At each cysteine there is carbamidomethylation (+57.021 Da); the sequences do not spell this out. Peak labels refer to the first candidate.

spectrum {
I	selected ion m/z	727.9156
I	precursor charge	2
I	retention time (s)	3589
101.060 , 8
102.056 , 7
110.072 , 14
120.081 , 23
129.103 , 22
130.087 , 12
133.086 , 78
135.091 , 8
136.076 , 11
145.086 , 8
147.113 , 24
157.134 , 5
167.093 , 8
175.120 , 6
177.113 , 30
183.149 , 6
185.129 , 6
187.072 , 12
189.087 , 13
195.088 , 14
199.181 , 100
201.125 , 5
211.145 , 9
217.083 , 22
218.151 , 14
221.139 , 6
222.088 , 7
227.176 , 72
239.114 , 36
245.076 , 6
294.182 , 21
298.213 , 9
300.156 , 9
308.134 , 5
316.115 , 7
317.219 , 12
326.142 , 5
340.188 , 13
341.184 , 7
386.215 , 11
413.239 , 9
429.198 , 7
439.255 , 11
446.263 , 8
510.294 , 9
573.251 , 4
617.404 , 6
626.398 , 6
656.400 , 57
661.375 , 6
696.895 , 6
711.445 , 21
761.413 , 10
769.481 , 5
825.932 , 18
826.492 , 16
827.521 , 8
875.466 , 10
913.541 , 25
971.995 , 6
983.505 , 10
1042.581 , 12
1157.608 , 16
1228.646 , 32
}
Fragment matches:
102.06 → Imm-E
129.10 → y1-H2O
130.09 → y1-NH3
147.11 → y1
157.13 → internal LA-CO
183.15 → internal LP-CO
185.13 → internal LA
187.07 → internal AD
189.09 → internal ES-CO
199.18 → a2
201.13 → y2-NH3
211.15 → internal LP
217.08 → internal ES
218.15 → y2
227.18 → b2
245.08 → internal DE
298.21 → b3
300.16 → internal LAD
316.12 → internal ADE
317.22 → y3
340.19 → internal PLE
413.24 → b4
429.20 → internal LADE
439.26 → internal PLEV
446.26 → y4
510.29 → internal PLEVA
656.40 → y6
769.48 → y7
913.54 → y9
1042.58 → y10
1157.61 → y11
1228.65 → y12
Likeliest peptide: LLADESGLPLEVAK (confidence 99%)
Elemental formula: C65H111N15O22 | Theoretical neutral mass: 1453.8028 Da | Precursor mass error: +9.5 ppm | Share of listed intensity explained: 57% | Neutral mass: 1453.817 Da | Residues the ladder does not order: S6-G7, P9-L10

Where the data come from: Protein cleavage by trypsin. Fragmentation by HCD; spectra measured on Q Exactive.